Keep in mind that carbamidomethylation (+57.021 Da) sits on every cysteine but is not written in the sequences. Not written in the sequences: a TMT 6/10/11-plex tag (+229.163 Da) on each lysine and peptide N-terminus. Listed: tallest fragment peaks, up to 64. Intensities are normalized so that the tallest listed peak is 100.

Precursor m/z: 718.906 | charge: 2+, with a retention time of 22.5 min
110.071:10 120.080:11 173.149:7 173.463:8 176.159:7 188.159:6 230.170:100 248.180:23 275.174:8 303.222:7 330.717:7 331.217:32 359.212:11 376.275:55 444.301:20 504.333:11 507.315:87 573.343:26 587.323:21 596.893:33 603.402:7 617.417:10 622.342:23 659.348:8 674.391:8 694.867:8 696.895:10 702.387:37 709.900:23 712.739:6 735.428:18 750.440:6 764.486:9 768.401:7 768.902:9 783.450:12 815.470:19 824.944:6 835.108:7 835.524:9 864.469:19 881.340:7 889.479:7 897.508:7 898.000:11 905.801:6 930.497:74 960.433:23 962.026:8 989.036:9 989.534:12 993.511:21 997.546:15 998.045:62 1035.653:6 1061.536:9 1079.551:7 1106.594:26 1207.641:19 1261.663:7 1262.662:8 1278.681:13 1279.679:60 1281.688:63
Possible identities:
1. TLEEIDMK (prob. 0.99)
Molecular formula: C57[13C]8H111N11[15N]2O20S
Calculated mass: 1435.7998 Da
Explained intensity: 50%
Cleavages seen: 7 of 7
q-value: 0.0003
Peak identities: cleaved tag at 230.17; y(2) at 507.32; b(6) at 930.50; y(1) at 376.28; b(4) at 702.39; b(1) at 331.22; b(3) at 573.34; y(7) at 1106.59; precursor-18^2+ at 709.90; y(3) at 622.34; y(6) at 993.51; b(2) at 444.30; y(5) at 864.47; b(5) at 815.47; y(4) at 735.43; y(4)-18^2+ at 359.21; b(7) at 1061.54; a(4) at 674.39; a(1) at 303.22
Probable co-eluting peptide: ELDEEDKAFLQK (3+, m/z 718.07): y(2) at 504.33; b(3) at 587.32; y(3) at 617.42; y(4) at 764.49; y(5) at 835.52; b(6) at 960.43

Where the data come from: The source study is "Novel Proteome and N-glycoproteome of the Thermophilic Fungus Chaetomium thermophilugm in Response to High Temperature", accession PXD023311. Sample from Thermochaetoides thermophila. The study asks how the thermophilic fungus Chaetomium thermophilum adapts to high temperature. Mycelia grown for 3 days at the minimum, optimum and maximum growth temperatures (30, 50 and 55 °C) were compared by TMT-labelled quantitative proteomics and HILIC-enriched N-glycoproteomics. The digest was prepared with trypsin. The instrument in this experiment was Q Exactive Plus; ions were fragmented by HCD.